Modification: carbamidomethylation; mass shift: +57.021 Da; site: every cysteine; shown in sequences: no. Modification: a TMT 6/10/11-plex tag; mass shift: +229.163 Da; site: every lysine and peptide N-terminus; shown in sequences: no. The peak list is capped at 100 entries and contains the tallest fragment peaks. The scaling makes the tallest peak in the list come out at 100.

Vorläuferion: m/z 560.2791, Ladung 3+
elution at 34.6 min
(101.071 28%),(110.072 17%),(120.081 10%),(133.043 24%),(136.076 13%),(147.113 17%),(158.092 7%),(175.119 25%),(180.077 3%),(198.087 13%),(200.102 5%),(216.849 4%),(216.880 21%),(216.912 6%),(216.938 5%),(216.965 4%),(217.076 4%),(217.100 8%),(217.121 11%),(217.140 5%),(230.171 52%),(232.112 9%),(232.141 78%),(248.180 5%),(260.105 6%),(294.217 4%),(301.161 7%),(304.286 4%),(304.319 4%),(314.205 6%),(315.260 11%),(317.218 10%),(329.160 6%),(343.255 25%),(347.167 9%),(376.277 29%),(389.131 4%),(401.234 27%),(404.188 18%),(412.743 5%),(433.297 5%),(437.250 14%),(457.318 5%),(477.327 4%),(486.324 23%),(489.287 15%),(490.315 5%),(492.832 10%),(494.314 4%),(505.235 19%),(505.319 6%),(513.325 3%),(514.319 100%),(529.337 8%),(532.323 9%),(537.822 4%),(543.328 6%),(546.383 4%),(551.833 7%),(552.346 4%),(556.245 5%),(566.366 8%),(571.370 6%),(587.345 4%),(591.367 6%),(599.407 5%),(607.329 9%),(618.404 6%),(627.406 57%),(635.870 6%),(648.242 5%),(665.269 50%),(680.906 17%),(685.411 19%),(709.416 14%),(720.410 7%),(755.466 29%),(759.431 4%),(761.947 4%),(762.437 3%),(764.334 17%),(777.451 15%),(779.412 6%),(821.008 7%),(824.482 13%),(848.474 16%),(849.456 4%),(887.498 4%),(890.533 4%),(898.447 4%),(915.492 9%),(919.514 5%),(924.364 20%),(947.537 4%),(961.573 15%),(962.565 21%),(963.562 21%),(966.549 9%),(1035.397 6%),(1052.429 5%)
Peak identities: y1 +R 175.119 | y2 +G 232.141 | y3 +N(deam) 347.167 | y4 +G 404.188 | y5 +T 505.235 | y6 +C 665.269 | y7 +V 764.334 | y8 +C 924.364 | y9 +Q 1052.429 | b2 +GN 401.234 | b3 +L 514.319 | b4 +L 627.406 | b5 +Q 755.466 | b6 +C 915.492 | y1-17 158.092 | y6-17 648.242 | y9-17 1035.397 | a3 486.324 | a4 599.407 | a6 887.498 | immonium Q 101.071 | immonium C(cam) 133.043 | tag ion 230.171
Ranking:
  GNLLQCVCTGN(deam)GR (0.99)
Modified residues: deamidation on N11
Elemental formula: C64[13C]4H116N21[15N]O23S2
Error: +1.5 ppm
Share of listed intensity explained: 48%
Source protein: Fibronectin (Fn1, P04937)
Measured neutral mass: 1677.815 Da
Order taken from the database: G1-N2

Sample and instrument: Source species: Rattus norvegicus. Conditions of this sample: material: adenohypophysis; multiplexed conditions: negative control and GnRH (gonadorelin) treated. Digestion protease: trypsin. The fragmentation method was HCD, and the measurements were made on Q Exactive HF.